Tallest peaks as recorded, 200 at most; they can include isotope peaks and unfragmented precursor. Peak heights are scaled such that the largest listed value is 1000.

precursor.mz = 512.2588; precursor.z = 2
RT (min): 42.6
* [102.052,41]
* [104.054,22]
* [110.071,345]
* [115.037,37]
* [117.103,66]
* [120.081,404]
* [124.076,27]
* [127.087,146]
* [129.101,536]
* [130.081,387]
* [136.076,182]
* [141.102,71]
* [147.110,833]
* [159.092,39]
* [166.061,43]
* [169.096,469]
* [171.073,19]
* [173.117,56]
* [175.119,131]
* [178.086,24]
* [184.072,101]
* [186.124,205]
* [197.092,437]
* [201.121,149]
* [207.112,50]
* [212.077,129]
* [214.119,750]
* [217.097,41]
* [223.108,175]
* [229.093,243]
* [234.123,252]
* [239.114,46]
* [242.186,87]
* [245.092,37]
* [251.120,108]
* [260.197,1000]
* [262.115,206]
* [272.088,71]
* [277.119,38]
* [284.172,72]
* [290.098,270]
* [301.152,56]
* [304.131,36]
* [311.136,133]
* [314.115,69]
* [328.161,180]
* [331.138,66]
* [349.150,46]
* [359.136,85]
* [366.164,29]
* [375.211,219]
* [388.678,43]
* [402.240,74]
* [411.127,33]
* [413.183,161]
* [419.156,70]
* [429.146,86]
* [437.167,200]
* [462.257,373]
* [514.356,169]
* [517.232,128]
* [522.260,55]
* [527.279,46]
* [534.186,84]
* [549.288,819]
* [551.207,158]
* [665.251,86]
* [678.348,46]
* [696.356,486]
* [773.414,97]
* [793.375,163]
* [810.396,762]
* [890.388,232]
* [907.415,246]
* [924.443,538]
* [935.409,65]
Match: VNNFSSDIK
Confidence: 0.99
Alternative assignments: none
Molecular formula: C44H70N12O16 | Precursor mass error: -0.2 ppm | Intensity explained: 61% | Cleavages seen: 7 of 8 | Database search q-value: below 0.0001 | Organism: Gallus gallus | Residues the ladder does not order: S6-D7
Peaks accounted for:
m/z 260.197: y2+
m/z 147.110: y1+
m/z 549.288: y5+
m/z 810.396: y7+
m/z 214.119: b2+
m/z 924.443: y8+
m/z 129.101: y1-H2O+
m/z 696.356: y6+
m/z 197.092: b2-NH3+
m/z 120.081: immonium F
m/z 462.257: y4+
m/z 290.098: internal SSD
m/z 907.415: y8-NH3+
m/z 229.093: internal NN
m/z 186.124: a2+
m/z 437.167: internal FSSD
m/z 328.161: b3+
m/z 793.375: y7-NH3+
m/z 311.136: b3-NH3+
m/z 242.186: y2-H2O+
m/z 272.088: internal SSD-H2O
m/z 331.138: internal NFS-H2O
m/z 678.348: y6-H2O+
m/z 349.150: internal NFS

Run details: Taxon: Gallus gallus. Sample details: strain: specific-pathogen-free White Leghorn; material: spleen; time: 4 days post-infection. Peptides were generated by digestion with trypsin. MS/MS acquired on Q Exactive.